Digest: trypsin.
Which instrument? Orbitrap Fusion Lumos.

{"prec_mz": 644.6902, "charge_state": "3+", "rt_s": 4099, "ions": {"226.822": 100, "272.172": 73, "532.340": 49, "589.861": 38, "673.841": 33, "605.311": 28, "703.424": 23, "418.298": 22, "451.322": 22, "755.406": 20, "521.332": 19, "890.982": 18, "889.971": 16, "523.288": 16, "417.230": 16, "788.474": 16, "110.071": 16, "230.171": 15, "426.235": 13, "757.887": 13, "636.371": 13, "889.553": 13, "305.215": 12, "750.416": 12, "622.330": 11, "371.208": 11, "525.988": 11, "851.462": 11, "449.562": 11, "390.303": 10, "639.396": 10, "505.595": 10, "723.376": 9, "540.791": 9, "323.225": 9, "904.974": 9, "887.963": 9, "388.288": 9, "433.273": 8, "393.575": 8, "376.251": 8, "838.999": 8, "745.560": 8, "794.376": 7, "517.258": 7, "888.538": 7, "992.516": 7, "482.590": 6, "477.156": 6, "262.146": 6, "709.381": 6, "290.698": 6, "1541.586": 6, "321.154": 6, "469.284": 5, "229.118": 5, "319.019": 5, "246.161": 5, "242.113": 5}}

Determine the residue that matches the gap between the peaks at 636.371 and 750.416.
The peaks are 114.045 apart, matching asparagine (N) with residue mass 114.043.

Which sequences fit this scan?
[TMTpro]-AM[Oxidation]LNTLNVGPTLDPR
Match confidence: high, 99%

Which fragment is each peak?
y2 (272.17); cleaved tag (305.22); b1 (376.25); b2 (523.29); b3 (636.37); b4 (750.42); y7 (755.41); b5 (851.46)